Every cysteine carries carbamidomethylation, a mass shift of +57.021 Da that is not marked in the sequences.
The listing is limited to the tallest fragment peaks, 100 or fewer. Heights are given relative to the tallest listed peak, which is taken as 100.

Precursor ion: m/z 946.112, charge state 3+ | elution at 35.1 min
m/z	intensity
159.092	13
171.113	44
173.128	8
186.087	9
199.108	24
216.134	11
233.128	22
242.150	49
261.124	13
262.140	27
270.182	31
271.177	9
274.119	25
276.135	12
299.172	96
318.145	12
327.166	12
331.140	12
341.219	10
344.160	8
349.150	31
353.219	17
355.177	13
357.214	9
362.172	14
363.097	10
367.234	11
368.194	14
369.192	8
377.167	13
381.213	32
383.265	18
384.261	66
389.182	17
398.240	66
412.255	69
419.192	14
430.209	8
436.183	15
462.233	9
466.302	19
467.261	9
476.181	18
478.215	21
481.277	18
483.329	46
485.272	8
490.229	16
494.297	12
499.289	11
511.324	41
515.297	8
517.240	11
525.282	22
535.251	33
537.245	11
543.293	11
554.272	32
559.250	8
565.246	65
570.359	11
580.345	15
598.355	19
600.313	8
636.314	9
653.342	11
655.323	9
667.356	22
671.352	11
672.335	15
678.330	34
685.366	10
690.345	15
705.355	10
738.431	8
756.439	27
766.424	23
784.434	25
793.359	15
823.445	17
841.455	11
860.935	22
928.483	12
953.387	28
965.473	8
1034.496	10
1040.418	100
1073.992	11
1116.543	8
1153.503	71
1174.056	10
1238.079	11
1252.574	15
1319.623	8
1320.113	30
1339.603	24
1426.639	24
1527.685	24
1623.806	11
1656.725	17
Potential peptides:
1. TPYGASIFQSKETSSVLSCDISTDDK (firm, 99%)
Mods: only the fixed ones
Chemical formula: C120H190N30O47S
Monoisotopic mass: 2835.3120 Da
Explained intensity: 38%
Backbone bonds with an ion: 20 of 25
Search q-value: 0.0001
Observed mass: 2835.314 Da
Peak identities: [(171.113, "a2"), (199.108, "b2"), (262.140, "y2"), (274.119, "y5-18(2+)"), (318.145, "int PYG"), (344.160, "b3-18"), (362.172, "b3"), (363.097, "int SCD"), (377.167, "y3"), (389.182, "int PYGA"), (419.192, "b4"), (462.233, "a5"), (476.181, "int LSCD"), (478.215, "y4"), (490.229, "b5"), (559.250, "b6-18"), (565.246, "y5"), (655.323, "b12(2+)"), (672.335, "b7-18"), (678.330, "y6"), (690.345, "b7"), (793.359, "y7"), (953.387, "y8"), (965.473, "b9"), (1034.496, "b10-18"), (1040.418, "y9"), (1073.992, "y19(2+)"), (1153.503, "y10"), (1174.056, "y21(2+)"), (1238.079, "y23(2+)"), (1252.574, "y11"), (1319.623, "y24(2+)"), (1339.603, "y12"), (1426.639, "y13"), (1527.685, "y14"), (1656.725, "y15")]

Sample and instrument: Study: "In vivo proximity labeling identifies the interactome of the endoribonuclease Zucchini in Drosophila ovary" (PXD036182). Organism of origin: Drosophila melanogaster. Proteins were cut into peptides with trypsin. Instrument: Orbitrap Eclipse; fragmentation: HCD.